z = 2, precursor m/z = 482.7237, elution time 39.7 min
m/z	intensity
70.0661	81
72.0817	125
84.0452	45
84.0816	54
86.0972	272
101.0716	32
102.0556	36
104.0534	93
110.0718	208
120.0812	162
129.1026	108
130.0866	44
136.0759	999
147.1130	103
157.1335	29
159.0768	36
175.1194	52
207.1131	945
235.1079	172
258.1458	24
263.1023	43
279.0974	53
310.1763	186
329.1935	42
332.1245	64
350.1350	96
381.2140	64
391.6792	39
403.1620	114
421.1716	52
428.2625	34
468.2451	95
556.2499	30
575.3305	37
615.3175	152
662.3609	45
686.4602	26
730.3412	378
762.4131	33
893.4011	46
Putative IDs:
1. AYDFSAYK (very high, 99%)
Modifications: none | Chemical formula: C46H61N9O14 | Mass error: -1.0 ppm | Intensity explained: 73% | Bond coverage: 7 of 7 | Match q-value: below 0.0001 | Source protein: Probable cytosol aminopeptidase (pepA, A1B0H0) | Residues: 128-135
Fragment ions: 147.1130 is y1, 310.1763 is y2, 381.2140 is y3, 468.2451 is y4, 615.3175 is y5, 730.3412 is y6, 893.4011 is y7, 235.1079 is b2, 350.1350 is b3, 129.1026 is y1-H2O, 130.0866 is y1-NH3, 332.1245 is b3-H2O, 207.1131 is a2, 159.0768 is internal-SA, 263.1023 is internal-DF, 279.0974 is internal-YD, 421.1716 is internal-DFSA, 84.0816 is imm(K-NH3), 120.0812 is imm(F), 136.0759 is imm(Y)

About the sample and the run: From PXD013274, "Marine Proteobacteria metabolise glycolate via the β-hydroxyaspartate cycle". The material is from Paracoccus denitrificans PD1222. Recorded for this sample: strain: PD1222; material: cells; time: mid-exponential phase; extract: SDS lysate, tryptic peptides (SP3). Peptides were generated by digestion with trypsin. MS used: Q Exactive.